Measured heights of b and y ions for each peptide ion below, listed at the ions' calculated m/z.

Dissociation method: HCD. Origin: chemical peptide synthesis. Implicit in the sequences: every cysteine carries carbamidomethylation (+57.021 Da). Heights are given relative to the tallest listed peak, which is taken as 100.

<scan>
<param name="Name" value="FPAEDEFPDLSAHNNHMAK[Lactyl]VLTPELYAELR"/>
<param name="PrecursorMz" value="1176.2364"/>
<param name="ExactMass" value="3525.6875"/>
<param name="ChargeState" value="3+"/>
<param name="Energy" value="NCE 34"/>
<masses>990.525 175.119 1303.726 1204.657 288.203 245.128 1091.573 1346.182 1574.879 689.278 764.430 1503.842 316.166 560.235 1705.919 445.208 488.283</masses>
<heights>100 54 46 45 39 37 37 30 30 29 27 23 20 19 18 18 17</heights>
<label>"y8" "y1" "y11" "y10" "y2" "b2" "y9" "y23(2+)" "y13" "b6" "y6" "y12" "b3" "b5" "y14" "b4" "y4"</label>
</scan>

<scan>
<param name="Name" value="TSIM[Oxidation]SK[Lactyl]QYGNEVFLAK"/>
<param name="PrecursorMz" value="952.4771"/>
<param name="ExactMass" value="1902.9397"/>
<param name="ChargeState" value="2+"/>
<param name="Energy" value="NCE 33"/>
<masses>1040.541 478.302 877.478 1455.748 218.150 1168.600 331.234 147.113 302.171 1368.716 449.206 577.371 189.087 706.413 820.456 1602.783 664.295 864.413 536.238 1327.583 736.355 1027.476</masses>
<heights>100 88 82 75 72 58 54 54 40 39 38 28 19 17 13 9 8 8 7 6 5 4</heights>
<label>"y9" "y4" "y8" "y12" "y2" "y10" "y3" "y1" "b3" "y11" "b4" "y5" "b2" "y6" "y7" "y13" "b11(2+)" "b7" "b5" "b11" "b6" "b8"</label>
</scan>

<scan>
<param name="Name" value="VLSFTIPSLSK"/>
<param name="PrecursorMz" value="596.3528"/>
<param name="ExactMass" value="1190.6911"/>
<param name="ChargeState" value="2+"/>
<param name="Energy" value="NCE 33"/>
<masses>531.314 979.546 213.160 745.445 644.398 892.514 234.145 147.113 300.192 347.229 434.261 1092.630</masses>
<heights>100 46 33 21 13 12 12 8 7 6 5 4</heights>
<label>"y5" "y9" "b2" "y7" "y6" "y8" "y2" "y1" "b3" "y3" "y4" "y10"</label>
</scan>

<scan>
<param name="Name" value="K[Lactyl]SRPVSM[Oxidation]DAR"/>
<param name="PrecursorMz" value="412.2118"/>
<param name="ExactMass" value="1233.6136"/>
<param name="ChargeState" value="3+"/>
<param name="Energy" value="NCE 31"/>
<masses>246.156 517.756 444.257 361.183 595.250 640.378 364.208 474.240 175.119 508.218 320.692 271.158 298.129 727.410 254.613 495.240 791.372 396.189 288.155 437.726 541.309 694.319 181.095</masses>
<heights>100 75 55 25 25 21 17 13 13 12 12 10 8 8 7 7 5 5 4 3 2 2 1</heights>
<label>"y2" "y9(2+)" "b3" "y3" "y5" "b5" "b6(2+)" "y8(2+)" "y1" "y4" "b5(2+)" "b4(2+)" "y5(2+)" "b6" "y4(2+)" "b8(2+)" "y7" "y7(2+)" "b2" "b7(2+)" "b4" "y6" "y3(2+)"</label>
</scan>

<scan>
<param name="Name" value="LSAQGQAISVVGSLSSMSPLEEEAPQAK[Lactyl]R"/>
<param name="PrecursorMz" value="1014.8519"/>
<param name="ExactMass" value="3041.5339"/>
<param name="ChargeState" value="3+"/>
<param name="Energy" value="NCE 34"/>
<masses>671.383 1339.685 742.421 1000.506 175.119 1426.717 1129.548 871.463 670.346 400.219 1242.632 769.420 1054.589 955.521 201.123 336.195 656.336 446.272 585.299 272.160 375.235</masses>
<heights>100 80 45 42 39 39 35 26 15 14 14 14 12 10 10 9 9 9 8 8 7</heights>
<label>"y5" "y11" "y6" "y8" "y1" "y12" "y9" "y7" "y11(2+)" "b4" "y10" "b8" "b11" "b10" "b2" "y5(2+)" "b7" "y3" "b6" "b3" "y2"</label>
</scan>

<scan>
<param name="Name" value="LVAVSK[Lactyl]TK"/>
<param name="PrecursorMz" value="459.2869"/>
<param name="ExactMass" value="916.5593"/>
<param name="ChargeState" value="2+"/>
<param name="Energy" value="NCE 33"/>
<masses>705.414 535.309 213.160 634.377 248.160 448.277 804.483 284.197 147.113</masses>
<heights>100 42 33 19 15 12 11 9 8</heights>
<label>"y6" "y4" "b2" "y5" "y2" "y3" "y7" "b3" "y1"</label>
</scan>

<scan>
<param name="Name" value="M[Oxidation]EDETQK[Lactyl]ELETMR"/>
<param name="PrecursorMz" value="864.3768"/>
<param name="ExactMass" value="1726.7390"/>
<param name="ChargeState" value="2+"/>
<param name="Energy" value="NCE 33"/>
<masses>1207.599 778.376 978.492 1106.551 649.334 1451.668 175.119 392.112 536.250 407.207 1336.641 277.085 521.155 306.159</masses>
<heights>100 91 88 70 70 60 51 51 44 44 33 27 22 10</heights>
<label>"y9" "y6" "y7" "y8" "y5" "y11" "y1" "b3" "y4" "y3" "y10" "b2" "b4" "y2"</label>
</scan>

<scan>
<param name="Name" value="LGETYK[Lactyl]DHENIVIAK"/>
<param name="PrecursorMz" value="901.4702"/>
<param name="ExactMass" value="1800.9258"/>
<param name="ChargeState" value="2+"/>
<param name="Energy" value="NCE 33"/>
<masses>218.150 1259.554 1372.638 1471.706 147.113 331.234 630.281 686.823 1038.558 430.302 1238.674 300.155 171.113 923.531 1584.790 1016.468 1145.511 1401.737 751.896 701.372 401.203 786.472 657.429 844.928 619.841 879.409 1655.828 736.357 764.383 1502.785 543.386 564.266 816.417 573.259</masses>
<heights>100 72 68 63 60 54 44 37 33 27 27 25 22 21 21 19 18 17 15 15 14 12 11 10 7 7 6 6 6 6 6 5 4 2</heights>
<label>"y2" "b10" "b11" "b12" "y1" "y3" "b10(2+)" "b11(2+)" "y9" "y4" "y10" "b3" "b2" "y8" "b13" "b8" "b9" "y11" "y12(2+)" "y11(2+)" "b4" "y7" "y6" "y14(2+)" "y10(2+)" "b7" "b14" "b12(2+)" "b6" "y12" "y5" "b5" "y13(2+)" "b9(2+)"</label>
</scan>

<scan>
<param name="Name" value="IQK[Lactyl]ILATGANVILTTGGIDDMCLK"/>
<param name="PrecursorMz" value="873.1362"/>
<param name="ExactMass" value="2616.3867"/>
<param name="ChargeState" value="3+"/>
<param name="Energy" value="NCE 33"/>
<masses>242.150 442.266 147.113 1008.449 555.350 591.348 1181.689 976.557 1082.620 739.471 668.434 968.578 951.427 260.197 484.792 897.540 605.776 860.934 541.814 718.860 840.519</masses>
<heights>100 40 19 18 17 16 11 11 11 10 9 8 7 5 4 4 4 4 4 3 3</heights>
<label>"b2" "b3" "y1" "y9" "b4" "b11(2+)" "b11" "b19(2+)" "b10" "b6" "b5" "b9" "y8" "y2" "b9(2+)" "b8" "y11(2+)" "y16(2+)" "b10(2+)" "y13(2+)" "b7"</label>
</scan>

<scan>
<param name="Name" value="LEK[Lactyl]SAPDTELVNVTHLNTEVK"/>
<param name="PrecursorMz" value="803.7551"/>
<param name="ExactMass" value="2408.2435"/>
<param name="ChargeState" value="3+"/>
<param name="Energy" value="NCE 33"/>
<masses>1154.616 147.113 904.973 941.505 1253.685 443.250 243.134 703.398 840.457 246.181 984.008 1040.573 1366.769 590.314 627.346</masses>
<heights>100 94 82 71 55 51 43 41 30 30 29 27 21 19 14</heights>
<label>"y10" "y1" "y16(2+)" "y8" "y11" "b3" "b2" "y6" "y7" "y2" "y18(2+)" "y9" "y12" "y5" "y11(2+)"</label>
</scan>

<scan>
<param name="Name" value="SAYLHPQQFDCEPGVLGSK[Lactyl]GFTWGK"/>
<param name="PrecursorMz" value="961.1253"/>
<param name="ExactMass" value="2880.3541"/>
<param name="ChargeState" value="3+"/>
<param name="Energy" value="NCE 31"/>
<masses>1039.521 204.134 572.283 147.113 703.377 491.261 695.351 669.336 1308.695 895.467 1405.747 1152.605 390.214 463.230 797.394 925.453 950.438 1251.673 1155.547 921.928 1107.020 322.140 1187.548 1072.521 815.851</masses>
<heights>100 88 78 70 65 58 56 52 51 49 40 32 29 28 23 20 15 11 10 8 7 6 6 3 3</heights>
<label>"y9" "y2" "b5" "y1" "y13(2+)" "y4" "y6" "b6" "y12" "y7" "y13" "y10" "y3" "b8(2+)" "b7" "b8" "b17(2+)" "y11" "y20(2+)" "b16(2+)" "y19(2+)" "b3" "b10" "b9" "b14(2+)"</label>
</scan>

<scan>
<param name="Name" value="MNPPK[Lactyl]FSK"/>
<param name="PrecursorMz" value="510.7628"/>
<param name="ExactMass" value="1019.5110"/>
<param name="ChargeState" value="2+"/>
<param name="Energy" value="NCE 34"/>
<masses>775.435 388.221 678.382 246.091 147.113 339.695 234.145 581.329 445.243 381.213 889.478</masses>
<heights>100 47 43 22 21 7 7 6 6 6 5</heights>
<label>"y6" "y6(2+)" "y5" "b2" "y1" "y5(2+)" "y2" "y4" "y7(2+)" "y3" "y7"</label>
</scan>

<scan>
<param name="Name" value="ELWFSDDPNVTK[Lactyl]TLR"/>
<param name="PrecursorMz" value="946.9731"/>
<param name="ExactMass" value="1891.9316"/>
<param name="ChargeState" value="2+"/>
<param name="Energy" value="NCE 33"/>
<masses>1000.579 1317.664 1464.733 1115.605 690.414 1230.632 429.213 243.134 175.119 389.251 589.367 903.526 789.483 288.203 576.282 500.793 1650.812 663.314</masses>
<heights>100 40 24 18 18 14 12 11 9 7 5 4 4 3 3 2 2 1</heights>
<label>"y8" "y11" "y12" "y9" "y5" "y10" "b3" "b2" "y1" "y3" "y4" "y7" "y6" "y2" "b4" "y8(2+)" "y13" "b5"</label>
</scan>